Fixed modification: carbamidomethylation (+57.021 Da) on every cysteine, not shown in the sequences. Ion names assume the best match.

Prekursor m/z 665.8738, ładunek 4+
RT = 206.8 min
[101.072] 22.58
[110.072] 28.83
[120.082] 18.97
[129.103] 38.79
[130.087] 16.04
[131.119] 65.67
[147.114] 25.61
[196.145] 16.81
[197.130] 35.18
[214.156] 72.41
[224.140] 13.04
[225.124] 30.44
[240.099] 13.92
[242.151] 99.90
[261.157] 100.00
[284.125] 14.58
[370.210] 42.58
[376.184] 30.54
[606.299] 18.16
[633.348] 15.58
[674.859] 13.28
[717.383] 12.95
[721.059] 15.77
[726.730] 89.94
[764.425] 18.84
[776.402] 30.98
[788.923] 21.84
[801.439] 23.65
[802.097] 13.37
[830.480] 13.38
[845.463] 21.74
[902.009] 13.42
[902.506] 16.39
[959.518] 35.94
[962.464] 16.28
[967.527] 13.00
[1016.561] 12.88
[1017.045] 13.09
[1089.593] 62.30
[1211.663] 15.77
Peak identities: y2 261.16, b2 242.15, y19+++ 726.73, a2 214.16, y19++ 1089.59, b3 370.21, y1-H2O 129.10, y3 376.18, b2-NH3 225.12, Imm-H 110.07, y1 147.11, Imm-Q 101.07, Imm-F 120.08, y20+++ 764.43, y1-NH3 130.09, internal PAD 284.13, b2-H2O 224.14, y8 967.53, y6 717.38
Peptide matches: {"LQQLPADFGRLVNLQHLDLLN[Deamidated]NK": 0.85}
Chemical formula: C119H194N34O35; Monoisotopic mass: 2659.4446 Da; Precursor error: +8.1 ppm; Residues whose order the peaks leave open: L1-Q2, P5-Q15, H16-L17, D18-L20

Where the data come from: The sample was prepared from Homo sapiens. Sample details: method: Q Exactive, LC-MS/MS. Digestion enzyme: trypsin. Peptides were fragmented with HCD.